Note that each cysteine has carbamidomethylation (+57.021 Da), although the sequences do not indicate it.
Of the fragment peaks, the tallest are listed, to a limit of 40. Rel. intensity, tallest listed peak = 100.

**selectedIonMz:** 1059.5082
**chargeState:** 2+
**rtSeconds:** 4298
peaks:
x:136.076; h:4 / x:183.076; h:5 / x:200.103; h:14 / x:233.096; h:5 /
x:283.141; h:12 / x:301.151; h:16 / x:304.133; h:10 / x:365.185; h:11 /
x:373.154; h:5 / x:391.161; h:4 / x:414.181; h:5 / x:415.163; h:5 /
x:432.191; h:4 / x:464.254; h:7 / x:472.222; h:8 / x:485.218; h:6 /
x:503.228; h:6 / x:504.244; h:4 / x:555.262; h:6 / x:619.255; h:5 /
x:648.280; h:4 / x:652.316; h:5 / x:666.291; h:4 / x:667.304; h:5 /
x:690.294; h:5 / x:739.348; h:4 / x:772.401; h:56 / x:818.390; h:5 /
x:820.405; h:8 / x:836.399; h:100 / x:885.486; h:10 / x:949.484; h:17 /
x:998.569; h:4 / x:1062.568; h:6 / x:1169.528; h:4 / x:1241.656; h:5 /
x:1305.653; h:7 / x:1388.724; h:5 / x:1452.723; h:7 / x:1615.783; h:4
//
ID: AQTMAYFDQLIPSGMVM[+15.9949]AK
Confidence: 0.99
Alternative assignments: none in contention
Mods: oxidation on M17
Formula: C93H148N22O28S3
Error: +1.1 ppm
Explained intensity: 94%
Bond coverage: 13 of 18
Protein match: 2-hydroxyacyl-CoA dehydratase (GQ588_12615, A0A857DJ96)
Organism: Dehalobacter restrictus
Stretches of unproven order: A1-Q2, D8-Q9, G14-M15, M17-K19
Ions assigned: 365.185 y3+, 464.254 y4+, 652.316 y6+, 739.348 y7+, 836.399 y8+, 949.484 y9+, 1062.568 y10+, 1305.653 y12+, 1452.723 y13+, 1615.783 y14+, 200.103 b2+, 301.151 b3+, 432.191 b4+, 503.228 b5+, 666.291 b6+, 1169.528 b10+, 772.401 y8-CH4SO+, 818.390 y8-H2O+, 885.486 y9-CH4SO+, 998.569 y10-CH4SO+, 1241.656 y12-CH4SO+, 1388.724 y13-CH4SO+, 183.076 b2-NH3+, 283.141 b3-H2O+, 414.181 b4-H2O+, 415.163 b4-NH3+, 485.218 b5-H2O+, 648.280 b6-H2O+, 233.096 int. TM, 304.133 int. TMA, 373.154 int. PSGM, 391.161 int. FDQ, 472.222 int. PSGMV, 504.244 int. FDQL, 619.255 int. PSGMVM[+15.9949], 136.076 imm(Y)

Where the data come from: Sample: Dehalobacter restrictus. Proteins were digested with trypsin. Instrument = Orbitrap Exploris 480; fragmentation = HCD.